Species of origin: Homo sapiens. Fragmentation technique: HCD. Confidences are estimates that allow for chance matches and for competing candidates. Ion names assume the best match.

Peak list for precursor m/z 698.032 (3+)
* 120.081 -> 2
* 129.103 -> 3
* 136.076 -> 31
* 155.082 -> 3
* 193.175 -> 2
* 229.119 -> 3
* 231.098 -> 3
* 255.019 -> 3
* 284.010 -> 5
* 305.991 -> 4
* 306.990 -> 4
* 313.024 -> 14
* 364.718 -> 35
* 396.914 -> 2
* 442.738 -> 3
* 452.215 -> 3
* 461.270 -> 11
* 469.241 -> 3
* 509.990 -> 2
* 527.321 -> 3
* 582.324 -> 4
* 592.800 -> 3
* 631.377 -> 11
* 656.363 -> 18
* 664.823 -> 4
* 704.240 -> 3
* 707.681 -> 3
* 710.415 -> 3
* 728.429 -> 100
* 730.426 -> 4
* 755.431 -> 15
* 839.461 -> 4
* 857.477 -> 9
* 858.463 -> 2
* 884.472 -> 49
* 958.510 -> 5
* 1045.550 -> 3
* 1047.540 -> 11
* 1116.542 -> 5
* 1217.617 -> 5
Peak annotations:
- y4, 461.270
- y6, 631.377
- y7, 728.429
- y7++, 364.718
- y8, 857.477
- y9, 958.510
- y10, 1045.550
- b5, 527.321
- b6, 656.363
- b7, 755.431
- b8, 884.472
- b8++, 442.738
- b9, 1047.540
- y1-H2O, 129.103
- y7-H2O, 710.415
- y8-H2O, 839.461
- b10-H2O, 1116.542
- b11-H2O, 1217.617
- int PG, 155.082
- int DL, 229.119
- int TE, 231.098
- int PGISN, 469.241
- int PGISNI, 582.324
- immonium Y, 136.076
Best candidate: KGDLLEVEYSTEPGISNIK
Estimated confidence: confident
Modified residues: none | Elemental formula: C92H150N22O33 | Calculated monoisotopic mass: 2091.0736 Da | Protein match: Cancer/testis antigen 55 (CT55, Q8WUE5) | Residues: 147-165 | Measured neutral mass: 2091.074 Da | Order not fixed by the main ion series: K1-L5, G14-I15, S16-K19